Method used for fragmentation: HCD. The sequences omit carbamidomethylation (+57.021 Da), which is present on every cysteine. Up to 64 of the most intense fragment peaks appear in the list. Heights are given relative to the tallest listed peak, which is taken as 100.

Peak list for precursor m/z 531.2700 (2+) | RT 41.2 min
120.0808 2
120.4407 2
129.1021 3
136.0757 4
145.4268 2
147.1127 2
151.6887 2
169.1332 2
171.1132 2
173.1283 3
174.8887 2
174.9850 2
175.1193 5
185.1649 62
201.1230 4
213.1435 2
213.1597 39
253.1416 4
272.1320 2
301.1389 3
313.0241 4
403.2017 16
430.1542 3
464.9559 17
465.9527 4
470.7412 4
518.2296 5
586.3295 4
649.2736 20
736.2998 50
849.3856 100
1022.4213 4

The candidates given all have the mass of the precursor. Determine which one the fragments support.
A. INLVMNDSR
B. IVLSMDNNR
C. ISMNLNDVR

IVLSMDNNR, choice B.

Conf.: 90%
Peaks accounted for: {"int. LS-CO": 173.1283, "y1": 175.1193, "a2": 185.1649, "int. LS": 201.1230, "b2": 213.1597, "y2-NH3": 272.1320, "y3": 403.2017, "y4": 518.2296, "y5": 649.2736, "y6": 736.2998, "y7": 849.3856}